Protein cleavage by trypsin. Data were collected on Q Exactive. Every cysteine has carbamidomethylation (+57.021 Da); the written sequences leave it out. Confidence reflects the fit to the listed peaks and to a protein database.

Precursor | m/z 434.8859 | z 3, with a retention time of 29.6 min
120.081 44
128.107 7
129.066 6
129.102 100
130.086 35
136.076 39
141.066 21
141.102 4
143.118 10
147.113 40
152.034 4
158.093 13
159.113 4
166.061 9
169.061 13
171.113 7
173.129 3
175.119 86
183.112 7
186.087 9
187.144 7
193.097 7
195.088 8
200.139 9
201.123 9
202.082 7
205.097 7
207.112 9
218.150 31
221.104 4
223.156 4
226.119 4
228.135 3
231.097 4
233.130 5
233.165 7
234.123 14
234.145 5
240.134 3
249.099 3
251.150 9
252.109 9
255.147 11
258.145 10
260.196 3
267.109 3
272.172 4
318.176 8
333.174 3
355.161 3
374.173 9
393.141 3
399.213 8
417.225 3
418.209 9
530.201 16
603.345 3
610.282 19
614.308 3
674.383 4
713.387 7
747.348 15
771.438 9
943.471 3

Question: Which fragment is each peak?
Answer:
* 147.113 = y1+ +K
* 218.150 = y2+ +A
* 333.174 = y3+ +D
* 610.282 = y6+ +GGY
* 747.348 = y7+ +H
* 374.173 = y7++
* 186.087 = b2+ +AN
* 129.102 = y1-H2O+
* 130.086 = y1-NH3+
* 200.139 = y2-H2O+
* 201.123 = y2-NH3+
* 169.061 = b2-NH3+
* 158.093 = a2+
* 240.134 = SGI-H2O internal
* 252.109 = HGG internal
* 258.145 = SGI internal
* 393.141 = GGYD internal
* 136.076 = imm Y

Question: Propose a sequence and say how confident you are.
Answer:
1. ANSGIIHGGYDAK [99%]